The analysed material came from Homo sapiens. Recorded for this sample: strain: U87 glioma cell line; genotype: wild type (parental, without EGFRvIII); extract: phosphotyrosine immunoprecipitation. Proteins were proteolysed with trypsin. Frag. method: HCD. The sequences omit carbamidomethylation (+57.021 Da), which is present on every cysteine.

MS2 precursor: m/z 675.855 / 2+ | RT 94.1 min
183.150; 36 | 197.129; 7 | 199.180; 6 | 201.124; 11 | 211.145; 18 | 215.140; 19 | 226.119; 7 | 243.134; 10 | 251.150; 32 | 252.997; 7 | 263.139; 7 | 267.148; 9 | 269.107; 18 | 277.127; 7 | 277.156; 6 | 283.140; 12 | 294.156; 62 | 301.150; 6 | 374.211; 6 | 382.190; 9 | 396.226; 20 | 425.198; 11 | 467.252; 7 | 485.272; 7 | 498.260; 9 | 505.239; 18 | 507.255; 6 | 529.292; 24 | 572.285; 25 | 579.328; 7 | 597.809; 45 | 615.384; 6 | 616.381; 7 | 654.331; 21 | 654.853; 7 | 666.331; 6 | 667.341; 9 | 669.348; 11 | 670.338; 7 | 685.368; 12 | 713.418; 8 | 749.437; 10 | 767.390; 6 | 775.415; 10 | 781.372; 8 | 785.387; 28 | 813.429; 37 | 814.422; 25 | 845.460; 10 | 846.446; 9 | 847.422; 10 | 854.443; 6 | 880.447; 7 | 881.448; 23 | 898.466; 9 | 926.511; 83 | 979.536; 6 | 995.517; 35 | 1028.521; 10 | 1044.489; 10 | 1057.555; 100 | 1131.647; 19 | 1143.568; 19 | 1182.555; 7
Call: [Carbamyl]-LHMLQISYFR (prob. 99%)
Calculated mass: 1349.6914 Da
Share of listed intensity explained: 38%
Bonds covered: 6 of 9
Protein: Endothelial protein C receptor (PROCR, Q9UNN8)
Species: Homo sapiens
Measured neutral mass: 1349.695 Da
Peak assignments:
183.150; 36 ? | 197.129; 7 ? | 199.180; 6 ? | 201.124; 11 ? | 211.145; 18 ? | 215.140; 19 ? | 226.119; 7 ? | 243.134; 10 ? | 251.150; 32 ? | 252.997; 7 ? | 263.139; 7 ? | 267.148; 9 ? | 269.107; 18 ? | 277.127; 7 ? | 277.156; 6 ? | 283.140; 12 ? | 294.156; 62 b2 | 301.150; 6 ? | 374.211; 6 ? | 382.190; 9 int HML | 396.226; 20 ? | 425.198; 11 b3 | 467.252; 7 ? | 485.272; 7 ? | 498.260; 9 ? | 505.239; 18 ? | 507.255; 6 ? | 529.292; 24 ? | 572.285; 25 y4 | 579.328; 7 ? | 597.809; 45 y9++ | 615.384; 6 ? | 616.381; 7 ? | 654.331; 21 ? | 654.853; 7 ? | 666.331; 6 b5 | 667.341; 9 precursor-NH3++ | 669.348; 11 ? | 670.338; 7 ? | 685.368; 12 y5 | 713.418; 8 ? | 749.437; 10 ? | 767.390; 6 ? | 775.415; 10 ? | 781.372; 8 ? | 785.387; 28 ? | 813.429; 37 y6 | 814.422; 25 ? | 845.460; 10 ? | 846.446; 9 ? | 847.422; 10 ? | 854.443; 6 ? | 880.447; 7 ? | 881.448; 23 ? | 898.466; 9 ? | 926.511; 83 y7 | 979.536; 6 ? | 995.517; 35 ? | 1028.521; 10 ? | 1044.489; 10 ? | 1057.555; 100 y8 | 1131.647; 19 ? | 1143.568; 19 ? | 1182.555; 7 ?